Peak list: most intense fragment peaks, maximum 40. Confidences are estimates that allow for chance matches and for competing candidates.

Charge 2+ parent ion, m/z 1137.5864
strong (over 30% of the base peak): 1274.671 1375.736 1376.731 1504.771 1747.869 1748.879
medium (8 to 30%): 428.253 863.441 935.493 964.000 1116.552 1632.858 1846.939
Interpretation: SIVQVDGAETPLEGSLTSLMAR
Certainty: 0.90
Monoisotopic mass: 2273.1573 Da; Error: +0.4 ppm; Share of listed intensity explained: 90%; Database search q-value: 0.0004; Species: Myxococcus xanthus; Measured neutral mass: 2273.158 Da; Order taken from the database: S1-Q4, G7-A8, P11-E13, G14-R22
Ions assigned:
- y12, 1274.671
- y17 isotope, 1748.879
- y13 isotope, 1376.731
- y14, 1504.771
- y17, 1747.869
- y13, 1375.736
- y16, 1632.858
- y18, 1846.939
- b4, 428.253
- y9, 935.493

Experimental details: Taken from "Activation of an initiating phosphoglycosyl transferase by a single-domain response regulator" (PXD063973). Taxon: Myxococcus xanthus DK 1622. Sample details: strain: DK1622 background; material: cells. The proteins were cleaved with trypsin. Acquisition: HCD on Orbitrap Exploris 480.